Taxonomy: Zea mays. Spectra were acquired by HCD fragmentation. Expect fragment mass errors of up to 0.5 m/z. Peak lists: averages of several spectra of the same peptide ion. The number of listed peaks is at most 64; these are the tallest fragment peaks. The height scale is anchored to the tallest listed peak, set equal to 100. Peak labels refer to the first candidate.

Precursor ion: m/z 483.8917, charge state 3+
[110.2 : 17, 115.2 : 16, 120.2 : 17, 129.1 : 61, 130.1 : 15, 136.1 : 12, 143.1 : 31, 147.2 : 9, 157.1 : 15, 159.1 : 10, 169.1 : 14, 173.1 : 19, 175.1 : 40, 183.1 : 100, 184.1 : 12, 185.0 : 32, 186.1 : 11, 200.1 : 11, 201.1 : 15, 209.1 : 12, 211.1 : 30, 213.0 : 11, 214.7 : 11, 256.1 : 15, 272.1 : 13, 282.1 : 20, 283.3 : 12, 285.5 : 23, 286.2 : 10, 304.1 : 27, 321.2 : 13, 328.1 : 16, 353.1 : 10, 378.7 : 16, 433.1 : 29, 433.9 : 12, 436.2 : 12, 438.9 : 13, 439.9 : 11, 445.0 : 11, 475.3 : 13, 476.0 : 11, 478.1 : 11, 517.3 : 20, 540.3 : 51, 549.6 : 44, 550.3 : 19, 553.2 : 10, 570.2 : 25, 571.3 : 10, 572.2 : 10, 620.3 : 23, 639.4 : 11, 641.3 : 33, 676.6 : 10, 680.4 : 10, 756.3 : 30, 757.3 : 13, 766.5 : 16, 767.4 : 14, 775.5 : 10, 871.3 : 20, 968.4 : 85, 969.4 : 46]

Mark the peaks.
{"157.1": "y1-H2O", "175.1": "y1", "183.1": "a2", "211.1": "b2", "282.1": "b3", "304.1": "y2", "321.2": "y5^2", "353.1": "b4", "378.7": "y6^2", "433.1": "y3", "436.2": "y7^2", "478.1": "p-H2O^3", "540.3": "y9-H2O^2", "549.6": "y9^2", "570.2": "y4", "571.3": "y4 iso1", "620.3": "y11^2", "641.3": "y5", "756.3": "y6", "757.3": "y6 iso1", "871.3": "y7", "968.4": "y8", "969.4": "y8 iso1"}

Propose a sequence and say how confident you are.
PLAAEPDDAHEER
Match probability: 99%

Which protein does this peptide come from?
Inositol 3-kinase (MIK, Q5GA22), residues 2 to 14.